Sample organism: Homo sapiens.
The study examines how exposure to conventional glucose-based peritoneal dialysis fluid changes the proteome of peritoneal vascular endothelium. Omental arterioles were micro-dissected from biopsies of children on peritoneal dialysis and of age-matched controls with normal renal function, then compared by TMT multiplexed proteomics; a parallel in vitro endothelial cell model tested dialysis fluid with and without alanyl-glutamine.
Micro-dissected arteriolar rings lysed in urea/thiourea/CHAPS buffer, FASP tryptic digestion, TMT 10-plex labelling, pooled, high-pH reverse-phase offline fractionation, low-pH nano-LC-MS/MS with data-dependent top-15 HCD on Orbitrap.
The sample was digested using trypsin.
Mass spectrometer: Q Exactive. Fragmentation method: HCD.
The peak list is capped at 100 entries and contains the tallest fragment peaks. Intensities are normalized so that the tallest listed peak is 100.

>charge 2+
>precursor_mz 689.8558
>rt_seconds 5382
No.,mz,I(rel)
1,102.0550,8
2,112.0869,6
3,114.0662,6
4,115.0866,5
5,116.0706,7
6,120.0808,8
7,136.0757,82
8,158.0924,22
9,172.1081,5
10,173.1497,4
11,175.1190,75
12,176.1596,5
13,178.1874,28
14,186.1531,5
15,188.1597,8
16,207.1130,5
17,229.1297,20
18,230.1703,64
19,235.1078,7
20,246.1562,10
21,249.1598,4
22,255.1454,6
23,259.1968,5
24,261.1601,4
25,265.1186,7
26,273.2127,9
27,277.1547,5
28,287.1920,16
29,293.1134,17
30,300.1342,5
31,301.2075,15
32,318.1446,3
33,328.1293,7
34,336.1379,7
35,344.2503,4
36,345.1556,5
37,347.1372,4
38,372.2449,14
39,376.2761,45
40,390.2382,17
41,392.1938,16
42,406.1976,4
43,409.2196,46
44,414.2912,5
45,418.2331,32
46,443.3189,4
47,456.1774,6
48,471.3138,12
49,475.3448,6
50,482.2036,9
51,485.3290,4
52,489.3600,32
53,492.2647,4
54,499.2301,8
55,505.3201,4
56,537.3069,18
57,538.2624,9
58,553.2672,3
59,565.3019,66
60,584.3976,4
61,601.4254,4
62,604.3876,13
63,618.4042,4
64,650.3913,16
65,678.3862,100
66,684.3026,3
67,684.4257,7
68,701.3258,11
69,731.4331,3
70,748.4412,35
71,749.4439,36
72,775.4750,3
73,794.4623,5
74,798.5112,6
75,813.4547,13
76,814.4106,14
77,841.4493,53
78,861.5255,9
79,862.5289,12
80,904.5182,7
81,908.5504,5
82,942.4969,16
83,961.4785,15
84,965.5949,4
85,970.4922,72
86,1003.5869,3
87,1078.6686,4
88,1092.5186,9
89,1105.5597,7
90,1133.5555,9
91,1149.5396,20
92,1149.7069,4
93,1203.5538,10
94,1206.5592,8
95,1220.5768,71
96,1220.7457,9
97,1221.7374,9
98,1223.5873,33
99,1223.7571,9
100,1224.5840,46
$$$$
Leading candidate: (tmt)-GMFLYEYAR, probability 0.99
Elemental formula: C62[13C]4H96N13[15N]O16S | Matched intensity: 58% | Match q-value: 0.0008 | Protein match: Albumin (ALB, P02768) | Position in protein: 352-360 | Termini: one end was not made by the enzyme | Order not fixed by the main ion series: none
Assigned peaks:
  102.0550 immonium E
  112.0869 immonium R-NH3
  120.0808 immonium F
  136.0757 immonium Y
  158.0924 y1-NH3
  175.1190 y1
  207.1130 internal YA-CO
  229.1297 y2-NH3
  230.1703 intact tag
  235.1078 internal YA
  246.1562 y2
  249.1598 internal LY-CO
  259.1968 a1
  261.1601 internal FL
  265.1186 internal YE-CO
  277.1547 internal LY
  287.1920 b1
  293.1134 internal YE
  390.2382 a2
  392.1938 y3-NH3
  406.1976 internal LYE
  409.2196 y3
  418.2331 b2
  456.1774 internal YEY
  537.3069 a3
  538.2624 y4
  553.2672 internal FLYE
  565.3019 b3
  650.3913 a4
  678.3862 b4
  684.3026 y5-NH3
  701.3258 y5
  813.4547 a5
  814.4106 y6
  841.4493 b5
  942.4969 a6
  961.4785 y7
  970.4922 b6
  1092.5186 y8
  1105.5597 a7
  1133.5555 b7